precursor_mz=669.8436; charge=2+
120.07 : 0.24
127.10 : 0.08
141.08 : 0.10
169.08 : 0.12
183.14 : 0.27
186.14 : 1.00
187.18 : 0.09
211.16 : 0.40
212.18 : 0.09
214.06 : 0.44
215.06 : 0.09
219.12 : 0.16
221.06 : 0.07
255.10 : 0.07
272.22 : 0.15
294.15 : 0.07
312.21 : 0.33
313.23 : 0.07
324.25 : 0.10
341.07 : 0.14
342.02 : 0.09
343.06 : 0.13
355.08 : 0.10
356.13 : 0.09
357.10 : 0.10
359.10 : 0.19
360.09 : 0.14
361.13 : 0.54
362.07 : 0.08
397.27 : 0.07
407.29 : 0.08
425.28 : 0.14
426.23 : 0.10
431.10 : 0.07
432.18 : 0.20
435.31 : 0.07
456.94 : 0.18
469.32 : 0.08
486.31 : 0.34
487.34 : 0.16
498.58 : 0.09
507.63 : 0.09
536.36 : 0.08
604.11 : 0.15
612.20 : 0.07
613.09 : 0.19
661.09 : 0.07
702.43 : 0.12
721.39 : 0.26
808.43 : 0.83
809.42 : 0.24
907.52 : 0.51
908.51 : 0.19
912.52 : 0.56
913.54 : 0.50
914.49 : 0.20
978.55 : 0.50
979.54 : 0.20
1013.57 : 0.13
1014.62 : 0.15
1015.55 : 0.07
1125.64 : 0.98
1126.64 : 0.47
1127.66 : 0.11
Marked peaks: y2 +PR 272.22 | y3 +Y 435.31 | y4 +T 536.36 | y6 +GQ 721.39 | y7 +S 808.43 | y8 +V 907.52 | y9 +A 978.55 | y10 +F 1125.64 | y11++ +V 613.09 | b2 +NV 214.06 | b3 +F 361.13 | b4 +A 432.18 | y2-NH3 255.10 | a2 186.14 | parent-H2O++ 661.09 | imm(F) 120.07 | b3 isotope 362.07 | y7 isotope 809.42 | y8 isotope 908.51 | y9 isotope 979.54 | y10 isotope 1126.64
Hits:
#1 NVFAVSGQTYPR (confidence 99%)
Modified residues: none | Calculated monoisotopic mass: 1337.6728 Da | Mass error: -0.1 ppm | Explained intensity: 53% | Bonds covered: 9 of 11 | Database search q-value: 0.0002 | Source protein: Adenylosuccinate lyase (Ccel_0723, B8I7U5) | Residues: 226-237 | Taxon: Ruminiclostridium cellulolyticum | Observed mass: 1337.673 Da

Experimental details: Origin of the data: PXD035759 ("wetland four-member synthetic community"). Experimental condition: organism: Ruminiclostridium cellulolyticum + Desulfovibrio vulgaris + Methanospirillum hungatei + Methanosaeta concilii; strain: H10 + Hildenborough + JF-1 + GP6; material: cells (quad-culture cell pellet); medium: modified VM medium with 10 g/L cellulose. The proteins had been digested by trypsin. These are HCD spectra acquired on LTQ Orbitrap Elite. MS2 resolution: low (0.5 m/z tolerance).